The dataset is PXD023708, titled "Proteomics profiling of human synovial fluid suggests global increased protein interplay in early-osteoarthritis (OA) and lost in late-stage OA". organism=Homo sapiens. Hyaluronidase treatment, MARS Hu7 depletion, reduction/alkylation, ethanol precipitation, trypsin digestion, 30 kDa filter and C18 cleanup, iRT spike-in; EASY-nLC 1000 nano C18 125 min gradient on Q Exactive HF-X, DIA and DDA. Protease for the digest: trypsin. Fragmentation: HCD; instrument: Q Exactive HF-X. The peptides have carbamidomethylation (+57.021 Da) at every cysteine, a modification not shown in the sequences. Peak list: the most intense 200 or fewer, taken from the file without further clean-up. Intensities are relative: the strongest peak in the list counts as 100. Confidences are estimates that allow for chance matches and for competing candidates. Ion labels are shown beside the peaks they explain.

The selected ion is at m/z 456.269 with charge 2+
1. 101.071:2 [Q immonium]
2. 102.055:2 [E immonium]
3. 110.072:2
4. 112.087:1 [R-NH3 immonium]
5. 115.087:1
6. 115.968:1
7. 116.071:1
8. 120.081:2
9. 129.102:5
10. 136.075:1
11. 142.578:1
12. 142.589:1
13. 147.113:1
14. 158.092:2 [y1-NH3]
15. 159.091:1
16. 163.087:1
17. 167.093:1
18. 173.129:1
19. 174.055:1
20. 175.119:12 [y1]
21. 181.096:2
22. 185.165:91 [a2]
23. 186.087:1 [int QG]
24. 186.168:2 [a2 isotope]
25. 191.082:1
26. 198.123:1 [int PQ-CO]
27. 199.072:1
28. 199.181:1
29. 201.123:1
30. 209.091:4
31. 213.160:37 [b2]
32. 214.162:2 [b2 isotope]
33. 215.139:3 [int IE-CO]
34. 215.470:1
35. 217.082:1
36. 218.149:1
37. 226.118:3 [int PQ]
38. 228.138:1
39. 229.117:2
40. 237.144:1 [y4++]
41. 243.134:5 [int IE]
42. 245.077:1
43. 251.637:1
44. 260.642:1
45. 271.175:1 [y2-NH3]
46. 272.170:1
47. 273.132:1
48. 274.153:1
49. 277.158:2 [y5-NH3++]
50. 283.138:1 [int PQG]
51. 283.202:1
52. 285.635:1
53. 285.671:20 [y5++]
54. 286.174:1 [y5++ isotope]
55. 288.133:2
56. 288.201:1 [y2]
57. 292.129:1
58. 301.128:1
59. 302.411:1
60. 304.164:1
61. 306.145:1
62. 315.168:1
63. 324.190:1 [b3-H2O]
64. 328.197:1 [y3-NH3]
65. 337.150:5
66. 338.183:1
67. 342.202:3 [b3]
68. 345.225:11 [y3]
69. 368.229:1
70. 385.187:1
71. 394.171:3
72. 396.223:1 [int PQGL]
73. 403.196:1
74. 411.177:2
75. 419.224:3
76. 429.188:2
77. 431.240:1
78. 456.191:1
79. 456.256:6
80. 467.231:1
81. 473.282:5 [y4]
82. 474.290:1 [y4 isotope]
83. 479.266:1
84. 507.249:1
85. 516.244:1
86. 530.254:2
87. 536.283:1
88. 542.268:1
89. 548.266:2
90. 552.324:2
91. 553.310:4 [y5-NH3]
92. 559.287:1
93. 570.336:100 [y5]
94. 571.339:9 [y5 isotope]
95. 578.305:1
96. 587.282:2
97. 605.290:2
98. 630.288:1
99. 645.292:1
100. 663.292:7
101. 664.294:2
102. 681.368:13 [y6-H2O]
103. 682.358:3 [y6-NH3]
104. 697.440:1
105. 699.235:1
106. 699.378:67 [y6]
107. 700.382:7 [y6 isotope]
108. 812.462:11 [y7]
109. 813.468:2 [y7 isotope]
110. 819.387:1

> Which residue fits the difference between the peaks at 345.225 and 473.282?
With a residue mass of 128.059, glutamine (Q) matches the gap of 128.057.

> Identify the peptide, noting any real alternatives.
VIEPQGLR
Assignment confidence: 99%
Alternative assignments: none found